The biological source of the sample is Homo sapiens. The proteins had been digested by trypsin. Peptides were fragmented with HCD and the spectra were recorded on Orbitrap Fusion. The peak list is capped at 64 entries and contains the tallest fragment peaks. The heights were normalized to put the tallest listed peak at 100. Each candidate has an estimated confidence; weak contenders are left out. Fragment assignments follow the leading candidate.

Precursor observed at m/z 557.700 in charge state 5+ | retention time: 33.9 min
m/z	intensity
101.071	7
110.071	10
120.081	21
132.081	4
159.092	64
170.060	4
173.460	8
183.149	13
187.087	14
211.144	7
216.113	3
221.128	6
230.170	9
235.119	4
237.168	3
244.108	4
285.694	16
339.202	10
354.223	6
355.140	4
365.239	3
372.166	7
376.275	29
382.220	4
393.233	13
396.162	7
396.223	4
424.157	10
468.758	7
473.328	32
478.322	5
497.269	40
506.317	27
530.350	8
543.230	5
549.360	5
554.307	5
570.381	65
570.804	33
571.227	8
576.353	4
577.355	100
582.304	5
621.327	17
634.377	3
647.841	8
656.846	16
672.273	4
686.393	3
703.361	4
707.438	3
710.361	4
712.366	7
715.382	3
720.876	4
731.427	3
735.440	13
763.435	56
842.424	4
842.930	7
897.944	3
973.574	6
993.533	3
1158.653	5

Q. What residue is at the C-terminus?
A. The residue is lysine (K).

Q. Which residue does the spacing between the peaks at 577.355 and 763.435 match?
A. Between the peaks lies a gap of 186.080, matching tryptophan (W), for which the residue mass is 186.079.

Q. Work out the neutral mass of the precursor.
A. Using (m/z − 1.00728) × 5, the mass is 2783.464 Da.

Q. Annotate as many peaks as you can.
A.
y1 +K[+229.1629]: 376.28
y2 +P: 473.33
y2(2+): 237.17
y3 +P: 570.38
y3(2+): 285.69
y4 +H: 707.44
y4(2+): 354.22
y7(2+) +GGD: 468.76
y8 +G: 993.53
y8(2+): 497.27
y9(2+) +F: 570.80
y10(2+) +T: 621.33
y11(2+) +A: 656.85
y12(2+) +Q: 720.88
y14(2+) +GW: 842.42
b1 +[+229.1629]-Y: 393.23
b2 +I: 506.32
b3 +A: 577.36
b4 +W: 763.44
b6 +PL: 973.57
b8 +QG: 1158.65
y11-H2O(2+): 647.84
y12-NH3(2+): 712.37
y15-NH3(2+): 897.94
a1: 365.24
a2: 478.32
a3: 549.36
a4: 735.44
PL-CO internal: 183.15
PL internal: 211.14
GW-CO internal: 216.11
HP internal: 235.12
GW internal: 244.11
PLQ internal: 339.20
QGW internal: 372.17
PLQG internal: 396.22
PLQGW internal: 582.30
PLQGWQ internal: 710.36
imm. Q: 101.07
imm. H: 110.07
imm. F: 120.08
imm. W: 159.09
intact tag: 230.17
y14(2+) 13C: 842.93

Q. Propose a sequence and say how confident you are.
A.
1) [+229.1629]-YIAWPLQGWQATFGGGDHPPK[+229.1629] 99%

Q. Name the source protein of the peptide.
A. Glutathione S-transferase class-mu 26 kDa isozyme (P08515, Schistosoma japonicum), residues 198 to 218.

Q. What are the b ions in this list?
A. b1, b2, b3, b4, b6 and b8.

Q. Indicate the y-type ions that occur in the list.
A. y1, y2, y3, y4, y7, y8, y9, y10, y11, y12 and y14.

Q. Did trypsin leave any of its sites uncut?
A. Missed sites: 0.